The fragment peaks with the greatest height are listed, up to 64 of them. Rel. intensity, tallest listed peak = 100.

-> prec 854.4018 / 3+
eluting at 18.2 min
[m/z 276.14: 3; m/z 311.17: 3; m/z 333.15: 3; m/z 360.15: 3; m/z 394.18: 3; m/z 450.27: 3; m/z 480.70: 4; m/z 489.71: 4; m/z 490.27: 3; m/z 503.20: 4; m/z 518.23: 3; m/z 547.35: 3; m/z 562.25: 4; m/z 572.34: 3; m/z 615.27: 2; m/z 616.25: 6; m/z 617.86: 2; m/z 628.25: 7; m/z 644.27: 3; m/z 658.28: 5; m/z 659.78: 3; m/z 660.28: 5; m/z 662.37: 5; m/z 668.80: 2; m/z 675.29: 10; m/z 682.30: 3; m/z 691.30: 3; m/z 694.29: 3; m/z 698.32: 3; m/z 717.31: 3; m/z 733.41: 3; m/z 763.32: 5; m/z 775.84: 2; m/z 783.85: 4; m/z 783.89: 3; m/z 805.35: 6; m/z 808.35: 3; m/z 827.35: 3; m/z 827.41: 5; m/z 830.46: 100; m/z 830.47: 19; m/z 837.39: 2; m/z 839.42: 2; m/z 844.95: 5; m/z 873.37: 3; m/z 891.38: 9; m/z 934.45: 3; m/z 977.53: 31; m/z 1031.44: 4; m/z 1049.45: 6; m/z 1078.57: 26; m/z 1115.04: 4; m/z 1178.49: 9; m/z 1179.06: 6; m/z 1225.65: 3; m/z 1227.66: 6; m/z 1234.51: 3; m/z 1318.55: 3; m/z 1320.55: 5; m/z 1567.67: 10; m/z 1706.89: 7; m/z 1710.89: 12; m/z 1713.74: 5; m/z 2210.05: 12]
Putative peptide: N[Deamidated]AFGDGLSQSAEGTFTFPADVTTVK, 70% or NAFGDGLSQ[Deamidated]SAEGTFTFPADVTTVK, 5%
Positional isomers that this scan does not fully resolve.
Precursor neutral mass: 2560.184 Da
Assignments (best match): y8 830.46, y9 977.53, y10 1078.57, y22-H2O 2210.05, b16-NH3 1567.67, b9 891.38, b12 1178.49, b11 1049.45, y23-H2O 2+ 1179.06, b8 763.32, y16-NH3 2+ 827.41, b7-H2O 658.28, y6 662.37, b17-H2O 1713.74, b11-H2O 1031.44, b9-H2O 873.37, y11 1225.65, y5 547.35, b14-H2O 1318.55, y18-H2O 2+ 934.45, y7 733.41, y15-NH3 2+ 783.89

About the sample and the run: Proteins were cut into peptides with trypsin. MS/MS on timsTOF Pro, fragmentation by CID.